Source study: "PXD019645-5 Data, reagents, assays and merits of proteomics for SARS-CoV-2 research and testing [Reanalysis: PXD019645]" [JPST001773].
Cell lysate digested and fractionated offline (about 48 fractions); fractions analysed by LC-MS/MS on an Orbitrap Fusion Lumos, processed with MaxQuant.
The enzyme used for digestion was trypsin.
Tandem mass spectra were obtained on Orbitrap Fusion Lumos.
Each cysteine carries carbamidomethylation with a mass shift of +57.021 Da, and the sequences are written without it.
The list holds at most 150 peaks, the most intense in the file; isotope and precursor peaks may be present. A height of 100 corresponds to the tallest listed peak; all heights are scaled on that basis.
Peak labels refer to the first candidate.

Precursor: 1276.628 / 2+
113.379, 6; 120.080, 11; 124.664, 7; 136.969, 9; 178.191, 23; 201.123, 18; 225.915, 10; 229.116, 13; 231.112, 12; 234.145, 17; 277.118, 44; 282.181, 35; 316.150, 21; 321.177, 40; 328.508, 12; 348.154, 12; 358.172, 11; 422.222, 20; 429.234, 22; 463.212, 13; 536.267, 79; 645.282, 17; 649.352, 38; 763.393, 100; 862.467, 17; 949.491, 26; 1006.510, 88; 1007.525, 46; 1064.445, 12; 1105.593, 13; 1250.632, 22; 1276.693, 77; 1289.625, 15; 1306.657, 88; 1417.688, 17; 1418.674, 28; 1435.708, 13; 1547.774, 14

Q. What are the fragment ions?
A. 234.145 (y(2) +SK) | 321.177 (y(3) +S) | 422.222 (y(4) +T) | 536.267 (y(5) +N) | 649.352 (y(6) +L) | 763.393 (y(7) +N) | 862.467 (y(8) +V) | 949.491 (y(9) +S) | 1006.510 (y(10) +G) | 1105.593 (y(11) +V) | 1306.657 (y(14) +GGS) | 201.123 (b(2) +LS) | 429.234 (b(4) +VE) | 1289.625 (y(14)-NH3) | 1417.688 (y(15)-NH3) | 282.181 (b(3)-H2O) | 229.116 (int. VE) | 277.118 (int. EF) | 316.150 (int. SVE) | 348.154 (int. FEA) | 358.172 (int. GSVN) | 120.080 (immonium F)

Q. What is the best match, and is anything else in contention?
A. LSVEFEANDLQGGSVGSVNLNTSSK
P(correct): 0.99
Could also be: none

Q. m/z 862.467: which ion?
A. You are looking at y(8) at m/z 862.467, which corresponds to the last 8 residues (VNLNTSSK), charge 1+.

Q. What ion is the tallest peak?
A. That peak, m/z 763.393, is y(7): the last 7 residues (NLNTSSK), charge 1+.

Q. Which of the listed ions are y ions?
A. y2, y3, y4, y5, y6, y7, y8, y9, y10, y11 and y14.